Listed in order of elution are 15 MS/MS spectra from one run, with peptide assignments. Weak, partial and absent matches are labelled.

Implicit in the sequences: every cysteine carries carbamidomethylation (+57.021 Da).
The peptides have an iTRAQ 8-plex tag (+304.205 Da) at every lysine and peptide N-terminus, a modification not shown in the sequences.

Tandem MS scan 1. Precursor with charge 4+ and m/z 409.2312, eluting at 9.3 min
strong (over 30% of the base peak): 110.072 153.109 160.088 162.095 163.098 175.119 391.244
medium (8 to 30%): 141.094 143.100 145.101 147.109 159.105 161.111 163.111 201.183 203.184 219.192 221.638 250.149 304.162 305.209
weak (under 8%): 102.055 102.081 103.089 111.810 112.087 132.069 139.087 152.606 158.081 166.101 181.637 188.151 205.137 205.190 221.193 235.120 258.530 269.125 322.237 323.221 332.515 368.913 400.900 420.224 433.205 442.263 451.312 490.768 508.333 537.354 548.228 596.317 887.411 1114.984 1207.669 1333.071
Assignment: HGGPKDEER at M+1
Posterior probability: 0.90
Matched intensity: 29% | Cleavages seen: 7 of 8 | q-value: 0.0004 | Taxon: Homo sapiens | Measured neutral mass: 1632.896 Da (M+1 peak)
Marked peaks:
110.072: immonium H
175.119: y(1)
304.162: y(2)
221.638: b(1)^2+
250.149: b(2)^2+
433.205: y(3)
548.228: y(4)
596.317: y(8)^2+
112.087: immonium R-NH3
400.900: b(6)^3+
102.055: immonium E
490.768: y(5)^2+

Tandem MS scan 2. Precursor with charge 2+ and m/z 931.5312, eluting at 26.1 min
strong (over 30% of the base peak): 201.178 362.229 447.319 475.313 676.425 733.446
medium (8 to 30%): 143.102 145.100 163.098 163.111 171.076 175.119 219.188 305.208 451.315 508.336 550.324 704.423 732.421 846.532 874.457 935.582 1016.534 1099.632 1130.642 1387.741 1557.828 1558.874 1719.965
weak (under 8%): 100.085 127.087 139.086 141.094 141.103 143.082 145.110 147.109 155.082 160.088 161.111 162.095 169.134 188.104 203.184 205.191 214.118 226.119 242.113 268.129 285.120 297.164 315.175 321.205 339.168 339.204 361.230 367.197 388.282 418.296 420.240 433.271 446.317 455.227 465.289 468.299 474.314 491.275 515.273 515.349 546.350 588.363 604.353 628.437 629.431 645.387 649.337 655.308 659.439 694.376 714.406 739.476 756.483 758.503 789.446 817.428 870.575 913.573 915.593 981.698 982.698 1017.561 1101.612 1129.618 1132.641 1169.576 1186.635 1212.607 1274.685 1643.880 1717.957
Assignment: GLP[+15.9949]GSP[+15.9949]GNIGPAGK
Posterior probability: 0.75
Measured neutral mass: 1861.048 Da
Marked peaks:
362.229: b(1)
475.313: b(2)
447.319: a(2)
733.446: y(5)
676.425: y(4)
1387.741: y(12)
1130.642: y(9)
171.076: internal-P[+15.9949]G
508.336: y(2)
451.315: y(1)
732.421: b(5)
846.532: y(6)
1016.534: b(8)
704.423: a(5)
714.406: b(5)-H2O
143.082: internal-P[+15.9949]G-CO
1129.618: b(9)
645.387: b(4)
127.087: internal-GP-CO
155.082: internal-GP
588.363: b(3)
285.120: internal-P[+15.9949]GN
1101.612: a(9)
226.119: internal-GPA
1186.635: b(10)
694.376: y(12)^2+
1274.685: y(11)

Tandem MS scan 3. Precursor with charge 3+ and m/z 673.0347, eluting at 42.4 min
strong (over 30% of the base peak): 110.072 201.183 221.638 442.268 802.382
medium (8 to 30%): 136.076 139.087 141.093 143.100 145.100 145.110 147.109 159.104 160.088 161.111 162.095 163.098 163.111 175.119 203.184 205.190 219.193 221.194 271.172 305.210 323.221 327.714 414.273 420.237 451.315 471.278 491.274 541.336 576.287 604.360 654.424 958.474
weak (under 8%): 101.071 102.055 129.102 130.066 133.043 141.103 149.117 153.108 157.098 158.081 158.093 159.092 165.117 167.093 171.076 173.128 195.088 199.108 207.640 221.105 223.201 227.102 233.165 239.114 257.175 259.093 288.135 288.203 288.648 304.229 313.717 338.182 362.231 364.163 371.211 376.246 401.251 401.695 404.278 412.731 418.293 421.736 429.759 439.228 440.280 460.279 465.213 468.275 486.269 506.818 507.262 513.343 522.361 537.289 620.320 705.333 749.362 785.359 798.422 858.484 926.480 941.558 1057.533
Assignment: HVLFGTVGVPEHTYR at M+1
Posterior probability: 0.99
Matched intensity: 46% | Cleavages seen: 13 of 14 | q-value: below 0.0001 | Taxon: Homo sapiens | Measured neutral mass: 2016.082 Da (M+1 peak)
Marked peaks:
110.072: immonium H
442.268: b(1)
802.382: y(6)
221.638: b(1)^2+
271.172: b(2)^2+
175.119: y(1)
541.336: b(2)
471.278: b(6)-H2O^2+
305.210: intact tag
327.714: b(3)^2+
576.287: y(4)
136.076: immonium Y
958.474: y(8)
654.424: b(3)
414.273: a(1)
239.114: internal-HT
429.759: b(5)^2+
157.098: internal-VG
129.102: internal-VG-CO
401.695: y(6)^2+
199.108: internal-PE-CO
158.093: y(1)-NH3
439.228: y(3)
705.333: y(5)
513.343: a(2)
785.359: y(6)-NH3
401.251: b(4)^2+
102.055: immonium E
364.163: internal-PEH
221.105: internal-HT-H2O
338.182: y(2)
288.648: y(4)^2+
941.558: b(6)-H2O
227.102: internal-PE
1057.533: y(9)

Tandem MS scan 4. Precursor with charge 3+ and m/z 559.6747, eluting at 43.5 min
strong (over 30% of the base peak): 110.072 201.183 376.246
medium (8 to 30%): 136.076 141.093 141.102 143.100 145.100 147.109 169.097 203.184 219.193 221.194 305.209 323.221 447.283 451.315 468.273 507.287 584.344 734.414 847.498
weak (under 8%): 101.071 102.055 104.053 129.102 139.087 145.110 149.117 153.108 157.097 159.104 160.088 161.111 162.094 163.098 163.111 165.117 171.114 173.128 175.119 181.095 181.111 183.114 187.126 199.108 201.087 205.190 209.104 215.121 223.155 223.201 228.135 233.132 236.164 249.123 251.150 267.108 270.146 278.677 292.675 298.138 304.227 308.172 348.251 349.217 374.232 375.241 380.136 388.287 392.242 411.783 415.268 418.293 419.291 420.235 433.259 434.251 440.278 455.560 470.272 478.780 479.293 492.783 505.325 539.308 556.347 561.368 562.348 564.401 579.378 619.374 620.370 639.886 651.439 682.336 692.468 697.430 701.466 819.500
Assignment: AMINLHIQK at M+1
Posterior probability: 0.99
Matched intensity: 35% | Cleavages seen: 8 of 8 | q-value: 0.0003 | Taxon: Homo sapiens | Measured neutral mass: 1676.002 Da (M+1 peak)
Marked peaks:
110.072: immonium H
376.246: b(1)
451.315: y(1)
734.414: b(4)
507.287: b(2)
847.498: b(5)
620.370: b(3)
562.348: y(2)-NH3
692.468: y(3)
579.378: y(2)
819.500: a(5)
348.251: a(1)
479.293: a(2)
101.071: immonium Q
561.368: y(2)-H2O
492.783: b(6)^2+
104.053: immonium M
415.268: y(4)^2+

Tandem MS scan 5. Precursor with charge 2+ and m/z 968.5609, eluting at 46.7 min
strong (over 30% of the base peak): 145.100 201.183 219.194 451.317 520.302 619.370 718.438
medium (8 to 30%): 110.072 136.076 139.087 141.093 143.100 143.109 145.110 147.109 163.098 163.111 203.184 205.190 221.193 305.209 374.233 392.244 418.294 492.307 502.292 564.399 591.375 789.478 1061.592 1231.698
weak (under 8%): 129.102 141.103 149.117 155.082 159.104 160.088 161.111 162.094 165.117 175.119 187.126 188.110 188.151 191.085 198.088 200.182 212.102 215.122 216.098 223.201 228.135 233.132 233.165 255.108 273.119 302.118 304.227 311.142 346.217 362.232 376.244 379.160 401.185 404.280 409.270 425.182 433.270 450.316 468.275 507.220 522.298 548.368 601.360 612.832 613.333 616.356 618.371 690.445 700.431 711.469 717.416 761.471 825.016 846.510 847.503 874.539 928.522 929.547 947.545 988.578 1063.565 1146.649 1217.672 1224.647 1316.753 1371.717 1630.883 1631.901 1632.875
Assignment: SQVVAGTNYFIK at M+1
Posterior probability: 0.99
Matched intensity: 41% | Cleavages seen: 11 of 11 | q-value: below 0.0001 | Taxon: Homo sapiens | Measured neutral mass: 1935.107 Da (M+1 peak)
Marked peaks:
451.317: y(1)
520.302: b(2)
619.370: b(3)
718.438: b(4)
392.244: b(1)
591.375: a(3)
136.076: immonium Y
502.292: b(2)-H2O
305.209: intact tag
564.399: y(2)
789.478: b(5)
1061.592: b(8)
492.307: a(2)
846.510: b(6)
929.547: b(7)-H2O
690.445: a(4)
1146.649: y(7)
711.469: y(3)
1224.647: b(9)
425.182: internal-NYF
601.360: b(3)-H2O
1217.672: y(8)
874.539: y(4)
1371.717: b(10)
947.545: b(7)
1316.753: y(9)
255.108: internal-GTN-H2O
228.135: internal-VAG
700.431: b(4)-H2O
988.578: y(5)
273.119: internal-GTN
379.160: internal-TNY

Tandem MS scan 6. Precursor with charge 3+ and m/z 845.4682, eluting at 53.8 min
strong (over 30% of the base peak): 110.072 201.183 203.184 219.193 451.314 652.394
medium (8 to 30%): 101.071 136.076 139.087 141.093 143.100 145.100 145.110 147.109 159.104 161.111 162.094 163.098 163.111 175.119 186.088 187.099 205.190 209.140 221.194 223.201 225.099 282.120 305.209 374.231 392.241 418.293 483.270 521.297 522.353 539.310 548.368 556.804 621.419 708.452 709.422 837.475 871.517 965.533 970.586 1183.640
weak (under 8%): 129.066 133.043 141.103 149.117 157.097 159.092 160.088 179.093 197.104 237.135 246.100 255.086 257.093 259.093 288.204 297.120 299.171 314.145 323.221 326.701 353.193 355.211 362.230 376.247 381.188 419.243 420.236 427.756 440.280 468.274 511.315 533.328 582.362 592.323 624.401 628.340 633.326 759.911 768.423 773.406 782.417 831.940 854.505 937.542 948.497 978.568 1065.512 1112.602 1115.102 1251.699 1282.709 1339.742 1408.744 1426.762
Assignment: SFIGQQFAVGSHVYSVAK at M+1
Posterior probability: 0.99
Matched intensity: 44% | Cleavages seen: 17 of 17 | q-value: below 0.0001 | Taxon: Homo sapiens | Measured neutral mass: 2533.383 Da (M+1 peak)
Marked peaks:
110.072: immonium H
451.314: y(1)
652.394: b(3)
871.517: y(5)
522.353: y(2)
539.310: b(2)
965.533: b(6)
305.209: intact tag
392.241: b(1)
837.475: b(5)
708.452: y(4)
136.076: immonium Y
709.422: b(4)
621.419: y(3)
282.120: internal-GSH
1183.640: b(8)
970.586: y(6)
101.071: immonium Q
521.297: b(2)-H2O
511.315: a(2)
1112.602: b(7)
381.188: internal-VGSH
782.417: b(12)^2+
314.145: internal-GQQ
773.406: b(12)-H2O^2+
948.497: b(6)-NH3
624.401: a(3)
1282.709: b(9)
1408.744: b(11)-H2O
1426.762: b(11)
1251.699: y(9)
1339.742: b(10)
299.171: internal-IGQ
831.940: b(13)^2+
937.542: a(6)

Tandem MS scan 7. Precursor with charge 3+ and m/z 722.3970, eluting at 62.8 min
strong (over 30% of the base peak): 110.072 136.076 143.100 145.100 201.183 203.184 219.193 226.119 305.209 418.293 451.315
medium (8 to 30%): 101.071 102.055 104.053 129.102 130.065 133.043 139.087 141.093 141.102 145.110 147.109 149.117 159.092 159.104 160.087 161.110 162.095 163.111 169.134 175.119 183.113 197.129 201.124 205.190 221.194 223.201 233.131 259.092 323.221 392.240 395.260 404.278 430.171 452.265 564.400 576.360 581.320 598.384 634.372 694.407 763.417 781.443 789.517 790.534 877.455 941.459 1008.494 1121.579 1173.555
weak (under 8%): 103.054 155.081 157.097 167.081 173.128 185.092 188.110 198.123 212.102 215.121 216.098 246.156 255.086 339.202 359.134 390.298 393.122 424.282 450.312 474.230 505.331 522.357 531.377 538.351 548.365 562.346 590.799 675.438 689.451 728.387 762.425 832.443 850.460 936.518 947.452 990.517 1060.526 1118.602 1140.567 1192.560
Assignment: SLEEMNINTDIFK at M+3
Posterior probability: 0.80
Alternatives: FELSCYSLAPQIK at M+1 0.10
Measured neutral mass: 2164.169 Da (M+3 peak)
Marked peaks (first sequence):
451.315: y(1)
305.209: intact tag
763.417: b(4)
877.455: y(12)-NH3^2+
598.384: y(2)
1121.579: b(7)
104.053: immonium M
102.055: immonium E
1008.494: b(6)
634.372: b(3)
392.240: b(1)
505.331: b(2)

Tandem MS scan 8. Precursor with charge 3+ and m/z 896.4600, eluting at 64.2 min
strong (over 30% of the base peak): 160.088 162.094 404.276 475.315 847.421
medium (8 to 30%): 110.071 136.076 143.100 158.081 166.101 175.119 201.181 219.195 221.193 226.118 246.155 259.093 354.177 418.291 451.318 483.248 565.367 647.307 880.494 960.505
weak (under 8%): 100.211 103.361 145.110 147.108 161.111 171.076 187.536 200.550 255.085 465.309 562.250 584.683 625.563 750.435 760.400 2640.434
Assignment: VAPQQDDLDSPQQISISNAEAR at M+1
Posterior probability: 0.85
Matched intensity: 26% | Cleavages seen: 7 of 21 | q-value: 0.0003 | Taxon: Homo sapiens | Measured neutral mass: 2686.358 Da (M+1 peak)
Marked peaks:
404.276: b(1)
475.315: b(2)
847.421: y(8)
354.177: internal-PQQ
960.505: y(9)
647.307: y(6)
175.119: y(1)
246.155: y(2)

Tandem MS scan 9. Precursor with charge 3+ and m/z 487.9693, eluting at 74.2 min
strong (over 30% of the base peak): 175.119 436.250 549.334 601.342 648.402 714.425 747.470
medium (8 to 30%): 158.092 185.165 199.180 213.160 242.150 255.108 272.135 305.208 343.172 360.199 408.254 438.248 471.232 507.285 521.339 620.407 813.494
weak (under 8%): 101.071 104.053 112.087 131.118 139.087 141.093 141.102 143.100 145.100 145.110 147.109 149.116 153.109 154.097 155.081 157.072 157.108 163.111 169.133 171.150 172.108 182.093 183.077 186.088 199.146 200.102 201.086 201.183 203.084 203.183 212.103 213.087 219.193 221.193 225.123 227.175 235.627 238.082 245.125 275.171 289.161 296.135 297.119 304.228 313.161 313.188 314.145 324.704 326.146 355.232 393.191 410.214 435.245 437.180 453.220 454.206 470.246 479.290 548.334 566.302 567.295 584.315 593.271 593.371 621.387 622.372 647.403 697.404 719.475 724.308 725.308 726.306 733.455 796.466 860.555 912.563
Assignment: MLVVLLQANR at M+1
Posterior probability: 0.99
Matched intensity: 75% | Cleavages seen: 8 of 9 | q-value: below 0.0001 | Taxon: Homo sapiens | Measured neutral mass: 1460.886 Da (M+1 peak)
Marked peaks:
436.250: b(1)
549.334: b(2)
648.402: b(3)
601.342: y(5)
714.425: y(6)
747.470: b(4)
175.119: y(1)
360.199: y(3)
813.494: y(7)
521.339: a(2)
471.232: y(4)-NH3
620.407: a(3)
408.254: a(1)
158.092: y(1)-NH3
272.135: y(2)-NH3
185.165: internal-LV-CO
242.150: internal-LQ
199.180: internal-LL-CO
343.172: y(3)-NH3
213.160: internal-LV
470.246: y(4)-H2O
289.161: y(2)
112.087: immonium R-NH3
104.053: immonium M
101.071: immonium Q
584.315: y(5)-NH3
697.404: y(6)-NH3
860.555: b(5)
227.175: internal-LL
186.088: internal-AN
171.150: internal-VV-CO
912.563: y(8)
355.232: internal-LLQ
199.146: internal-VV
200.102: internal-QA
719.475: a(4)
172.108: internal-QA-CO
314.145: internal-QAN
313.188: internal-LQA
157.108: y(1)-H2O
796.466: y(7)-NH3

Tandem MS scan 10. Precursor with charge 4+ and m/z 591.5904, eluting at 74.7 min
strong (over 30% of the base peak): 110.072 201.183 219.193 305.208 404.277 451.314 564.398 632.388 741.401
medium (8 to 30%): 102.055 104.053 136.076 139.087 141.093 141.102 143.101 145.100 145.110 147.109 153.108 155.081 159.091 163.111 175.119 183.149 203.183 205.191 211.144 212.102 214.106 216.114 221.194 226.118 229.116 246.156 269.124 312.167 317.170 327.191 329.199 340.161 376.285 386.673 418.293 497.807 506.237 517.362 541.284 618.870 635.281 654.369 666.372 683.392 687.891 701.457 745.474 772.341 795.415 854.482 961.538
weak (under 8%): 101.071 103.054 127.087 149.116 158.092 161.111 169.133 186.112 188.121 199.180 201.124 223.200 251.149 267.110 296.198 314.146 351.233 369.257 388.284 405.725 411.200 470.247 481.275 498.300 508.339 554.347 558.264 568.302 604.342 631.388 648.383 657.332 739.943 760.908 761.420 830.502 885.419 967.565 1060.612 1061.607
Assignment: VIDLPGGGAAFVMEHLK at M+1
Posterior probability: 0.99
Matched intensity: 40% | Cleavages seen: 12 of 16 | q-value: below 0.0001 | Taxon: Homo sapiens | Measured neutral mass: 2362.332 Da (M+1 peak)
Marked peaks:
632.388: b(3)
451.314: y(1)
404.277: b(1)
110.072: immonium H
564.398: y(2)
305.208: intact tag
745.474: b(4)
340.161: internal-PGGGA
517.362: b(2)
102.055: immonium E
701.457: y(3)
961.538: y(5)
666.372: y(9)-H2O^2+
376.285: a(1)
212.102: internal-PGG
104.053: immonium M
269.124: internal-PGGG
604.342: y(7)^2+
760.908: y(12)^2+
481.275: y(5)^2+
1061.607: y(6) M+1
830.502: y(4)
351.233: y(3)^2+
1060.612: y(6)

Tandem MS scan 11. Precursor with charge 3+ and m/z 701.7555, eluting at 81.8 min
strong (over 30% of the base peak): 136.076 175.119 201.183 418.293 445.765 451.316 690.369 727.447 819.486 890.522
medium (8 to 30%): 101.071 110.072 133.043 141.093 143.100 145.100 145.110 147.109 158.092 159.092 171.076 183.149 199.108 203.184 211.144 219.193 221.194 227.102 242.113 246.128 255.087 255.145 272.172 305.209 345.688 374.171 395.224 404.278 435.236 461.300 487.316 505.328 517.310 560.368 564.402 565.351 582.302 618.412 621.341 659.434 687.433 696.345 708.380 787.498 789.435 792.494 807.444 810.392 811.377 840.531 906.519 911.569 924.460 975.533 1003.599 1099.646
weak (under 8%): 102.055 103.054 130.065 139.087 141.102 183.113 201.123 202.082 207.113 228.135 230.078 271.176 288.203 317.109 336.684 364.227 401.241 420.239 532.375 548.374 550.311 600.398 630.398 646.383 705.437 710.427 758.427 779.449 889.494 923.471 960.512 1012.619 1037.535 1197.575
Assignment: LSLSNAISTALPLTQLR at M+1
Posterior probability: 0.99
Matched intensity: 33% | Cleavages seen: 15 of 16 | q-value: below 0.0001 | Taxon: Homo sapiens | Measured neutral mass: 2102.245 Da (M+1 peak)
Marked peaks:
727.447: y(6)
890.522: b(6)
418.293: b(1)
175.119: y(1)
819.486: b(5)
1099.646: y(10)
840.531: y(7)
505.328: b(2)
618.412: b(3)
487.316: b(2)-H2O
158.092: y(1)-NH3
687.433: b(4)-H2O
517.310: y(4)
1003.599: b(7)
911.569: y(8)
101.071: immonium Q
705.437: b(4)
288.203: y(2)
1012.619: y(9)
364.227: y(6)^2+
710.427: y(6)-NH3
630.398: y(5)
600.398: b(3)-H2O
271.176: y(2)-NH3

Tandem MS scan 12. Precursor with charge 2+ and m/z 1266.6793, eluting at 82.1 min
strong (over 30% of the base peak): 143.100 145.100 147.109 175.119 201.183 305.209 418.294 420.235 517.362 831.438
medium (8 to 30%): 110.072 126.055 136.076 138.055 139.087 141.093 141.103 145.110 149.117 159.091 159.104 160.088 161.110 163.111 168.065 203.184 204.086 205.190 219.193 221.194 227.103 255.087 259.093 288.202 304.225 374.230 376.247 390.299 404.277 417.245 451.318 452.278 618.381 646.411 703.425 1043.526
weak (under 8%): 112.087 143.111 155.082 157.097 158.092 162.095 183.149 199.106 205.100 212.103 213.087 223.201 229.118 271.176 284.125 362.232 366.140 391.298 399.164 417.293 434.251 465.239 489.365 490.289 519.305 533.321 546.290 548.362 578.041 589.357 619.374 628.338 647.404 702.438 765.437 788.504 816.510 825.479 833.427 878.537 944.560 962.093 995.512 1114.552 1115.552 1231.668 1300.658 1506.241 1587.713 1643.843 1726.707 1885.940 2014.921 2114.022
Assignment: LVEGLQGQ[+0.9840]TWAPDWVEELR at M+1
Posterior probability: 0.55
Alternatives: LVEGLQGQTWAPDWVEELR at M+2 0.30
Taxon: Homo sapiens | Measured neutral mass: 2531.344 Da (M+1 peak)
Marked peaks (first sequence):
418.294: b(1)
175.119: y(1)
831.438: y(6)
517.362: b(2)
1043.526: y(8)
288.202: y(2)
646.411: b(3)
390.299: a(1)
703.425: b(4)
159.091: immonium W
417.245: y(3)
944.560: b(6)
2114.022: y(18)
546.290: y(4)
1885.940: y(16)
489.365: a(2)
1115.552: y(9) M+1
399.164: internal-PDW
158.092: y(1)-NH3
628.338: y(5)-NH3
2014.921: y(17)
1587.713: y(13)
1231.668: b(9)
816.510: b(5)
112.087: immonium R-NH3
284.125: internal-APD
271.176: y(2)-NH3
1114.552: y(9)

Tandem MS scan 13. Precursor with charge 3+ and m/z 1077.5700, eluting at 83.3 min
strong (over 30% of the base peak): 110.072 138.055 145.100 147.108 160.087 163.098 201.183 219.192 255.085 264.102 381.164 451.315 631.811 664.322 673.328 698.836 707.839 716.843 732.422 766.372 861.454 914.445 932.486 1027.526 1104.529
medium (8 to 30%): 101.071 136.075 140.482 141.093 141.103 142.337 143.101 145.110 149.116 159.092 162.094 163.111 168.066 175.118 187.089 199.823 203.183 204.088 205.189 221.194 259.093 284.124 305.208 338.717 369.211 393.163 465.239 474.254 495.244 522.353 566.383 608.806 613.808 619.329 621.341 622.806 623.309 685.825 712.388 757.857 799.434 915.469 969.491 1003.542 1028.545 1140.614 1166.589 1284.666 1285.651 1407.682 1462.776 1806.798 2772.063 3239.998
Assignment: AQDIEAGDGTTSVVIIAGSLLDSCTK at M+1
Posterior probability: 0.90
Matched intensity: 23% | Cleavages seen: 12 of 25 | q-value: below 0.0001 | Taxon: Homo sapiens | Measured neutral mass: 3229.688 Da (M+1 peak)
Marked peaks:
451.315: y(1)
861.454: b(5)
914.445: y(5)
932.486: b(6)
1027.526: y(6)
1104.529: b(8)
732.422: b(4)
799.434: y(4)
101.071: immonium Q
305.208: intact tag
619.329: b(3)
1284.666: y(9)
1140.614: y(7)
712.388: y(3)
915.469: b(6)-NH3

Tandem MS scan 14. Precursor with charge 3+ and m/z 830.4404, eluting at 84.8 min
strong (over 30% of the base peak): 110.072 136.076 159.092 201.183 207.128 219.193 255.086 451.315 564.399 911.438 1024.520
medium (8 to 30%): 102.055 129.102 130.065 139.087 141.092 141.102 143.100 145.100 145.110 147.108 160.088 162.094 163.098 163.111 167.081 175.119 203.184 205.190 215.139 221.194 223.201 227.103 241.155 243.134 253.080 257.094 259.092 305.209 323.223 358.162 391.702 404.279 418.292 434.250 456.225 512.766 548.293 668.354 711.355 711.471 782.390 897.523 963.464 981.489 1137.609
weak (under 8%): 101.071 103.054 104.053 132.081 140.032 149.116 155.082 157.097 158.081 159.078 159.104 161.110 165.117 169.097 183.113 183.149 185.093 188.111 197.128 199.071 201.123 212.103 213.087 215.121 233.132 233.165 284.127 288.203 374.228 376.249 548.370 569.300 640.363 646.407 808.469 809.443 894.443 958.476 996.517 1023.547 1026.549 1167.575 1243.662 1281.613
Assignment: SEFPESWLWNVEDLK at M+2
Posterior probability: 0.95
Matched intensity: 20% | Cleavages seen: 7 of 14 | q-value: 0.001 | Taxon: Homo sapiens | Measured neutral mass: 2488.299 Da (M+2 peak)
Marked peaks:
451.315: y(1)
159.092: immonium W
564.399: y(2)
305.209: intact tag
102.055: immonium E
668.354: b(3)
963.464: b(6)-H2O
981.489: b(6)
808.469: y(4)
640.363: a(3)
894.443: b(5)
1167.575: b(7)

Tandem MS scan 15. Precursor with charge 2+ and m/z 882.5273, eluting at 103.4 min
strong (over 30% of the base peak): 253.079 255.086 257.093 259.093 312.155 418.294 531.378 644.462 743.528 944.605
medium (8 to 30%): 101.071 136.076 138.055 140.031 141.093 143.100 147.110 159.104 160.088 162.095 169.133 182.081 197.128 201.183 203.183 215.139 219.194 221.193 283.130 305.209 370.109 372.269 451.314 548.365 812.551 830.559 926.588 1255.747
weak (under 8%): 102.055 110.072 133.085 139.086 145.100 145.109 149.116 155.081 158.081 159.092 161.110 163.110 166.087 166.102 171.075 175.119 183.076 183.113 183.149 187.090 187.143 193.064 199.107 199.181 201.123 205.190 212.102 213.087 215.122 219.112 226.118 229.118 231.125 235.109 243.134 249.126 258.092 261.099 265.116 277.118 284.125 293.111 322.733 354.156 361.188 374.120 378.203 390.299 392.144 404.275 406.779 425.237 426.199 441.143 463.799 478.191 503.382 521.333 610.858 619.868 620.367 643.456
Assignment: LLIVSNPVDILTY
Posterior probability: 0.95
Alternatives: LIIVSNPVDILTY 0.05
Matched intensity: 38% | Cleavages seen: 9 of 12 | Measured neutral mass: 1763.040 Da
Marked peaks (first sequence):
312.155: internal-PVD
644.462: b(3)
531.378: b(2)
944.605: b(6)
418.294: b(1)
743.528: b(4)
283.130: y(2)
926.588: b(6)-H2O
136.076: immonium Y
305.209: intact tag
812.551: b(5)-H2O
830.559: b(5)
1255.747: b(9)
182.081: y(1)
426.199: internal-NPVD
378.203: y(3)-H2O
425.237: internal-PVDI
390.299: a(1)
265.116: y(2)-H2O
503.382: a(2)

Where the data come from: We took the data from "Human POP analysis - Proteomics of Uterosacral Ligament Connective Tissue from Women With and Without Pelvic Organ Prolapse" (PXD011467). The analysed material came from Homo sapiens. Experimental condition: material: uterosacral ligament connective tissue. The proteins had been digested by trypsin. Spectrometer: Q Exactive.